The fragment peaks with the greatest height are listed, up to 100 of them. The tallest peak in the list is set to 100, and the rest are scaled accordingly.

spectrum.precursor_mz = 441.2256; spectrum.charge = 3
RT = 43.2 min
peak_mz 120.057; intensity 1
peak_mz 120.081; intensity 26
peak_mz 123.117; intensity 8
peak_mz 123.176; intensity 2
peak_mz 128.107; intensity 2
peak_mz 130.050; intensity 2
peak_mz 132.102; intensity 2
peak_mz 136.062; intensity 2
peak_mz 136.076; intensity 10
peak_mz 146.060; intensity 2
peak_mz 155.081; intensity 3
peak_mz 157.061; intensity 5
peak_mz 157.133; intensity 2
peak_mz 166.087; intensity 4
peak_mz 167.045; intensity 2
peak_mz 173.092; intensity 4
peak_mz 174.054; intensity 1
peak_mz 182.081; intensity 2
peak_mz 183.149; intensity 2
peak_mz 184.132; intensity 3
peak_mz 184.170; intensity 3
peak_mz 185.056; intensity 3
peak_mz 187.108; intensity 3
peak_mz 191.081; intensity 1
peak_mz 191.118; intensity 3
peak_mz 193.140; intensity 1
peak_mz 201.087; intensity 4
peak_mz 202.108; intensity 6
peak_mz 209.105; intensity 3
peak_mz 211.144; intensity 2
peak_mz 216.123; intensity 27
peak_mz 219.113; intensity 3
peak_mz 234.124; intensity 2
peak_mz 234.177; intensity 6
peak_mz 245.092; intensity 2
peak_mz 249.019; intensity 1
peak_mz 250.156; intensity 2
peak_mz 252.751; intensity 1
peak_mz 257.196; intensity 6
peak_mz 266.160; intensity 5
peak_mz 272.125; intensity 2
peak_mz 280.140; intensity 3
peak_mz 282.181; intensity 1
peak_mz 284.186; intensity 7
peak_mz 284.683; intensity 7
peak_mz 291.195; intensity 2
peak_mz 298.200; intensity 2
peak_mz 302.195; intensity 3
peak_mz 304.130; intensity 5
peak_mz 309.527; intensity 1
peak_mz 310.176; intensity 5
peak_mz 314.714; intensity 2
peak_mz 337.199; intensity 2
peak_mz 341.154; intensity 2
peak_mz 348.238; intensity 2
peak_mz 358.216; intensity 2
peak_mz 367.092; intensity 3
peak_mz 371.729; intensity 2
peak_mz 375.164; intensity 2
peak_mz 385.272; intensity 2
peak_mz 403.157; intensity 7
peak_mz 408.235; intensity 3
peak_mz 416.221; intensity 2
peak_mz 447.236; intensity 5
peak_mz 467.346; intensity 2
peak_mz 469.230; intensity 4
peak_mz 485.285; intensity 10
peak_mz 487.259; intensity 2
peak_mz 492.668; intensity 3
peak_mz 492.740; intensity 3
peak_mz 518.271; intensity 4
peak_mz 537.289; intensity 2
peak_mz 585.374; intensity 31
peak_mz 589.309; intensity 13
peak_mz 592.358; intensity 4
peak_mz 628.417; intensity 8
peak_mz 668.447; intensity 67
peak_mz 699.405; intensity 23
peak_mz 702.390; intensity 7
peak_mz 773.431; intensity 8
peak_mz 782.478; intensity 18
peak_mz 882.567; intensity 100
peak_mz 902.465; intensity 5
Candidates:
#1 SNFAEALAAHKY | 0.99
PTMs: none
Theoretical neutral mass: 1320.6463 Da
Precursor error: +6.6 ppm
Explained intensity: 17%
Protein match: Protein disulfide-isomerase (P4HB, P07237)
Protein's organism: Homo sapiens
Observed mass: 1320.655 Da
Order not fixed by the main ion series: S1-F3
Annotation: 182.081 y(1)+, 310.176 y(2)+, 447.236 y(3)+, 518.271 y(4)+, 589.309 y(5)+, 702.390 y(6)+, 773.431 y(7)+, 902.465 y(8)+, 487.259 y(9)++, 185.056 b(2)-NH3+, 403.157 b(4)-NH3+, 120.081 F immonium, 136.076 Y immonium

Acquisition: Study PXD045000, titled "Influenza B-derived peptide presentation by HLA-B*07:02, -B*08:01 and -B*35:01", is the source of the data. The sample material stems from Homo sapiens. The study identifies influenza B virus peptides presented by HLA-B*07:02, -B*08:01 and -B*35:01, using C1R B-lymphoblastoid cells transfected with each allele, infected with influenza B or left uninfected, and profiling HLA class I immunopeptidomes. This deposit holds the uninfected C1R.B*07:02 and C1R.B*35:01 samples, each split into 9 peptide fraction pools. Sample conditions: strain: C1R.B*35:01; material: B-lymphoblastoid cells; genotype: transfected with HLA-B*35:01; treatment: uninfected; extract: HLA class I peptides immunopurified with W6/32 antibody; fraction: pool 1. The peptides were analyzed without enzymatic digestion. Instrument: Q Exactive.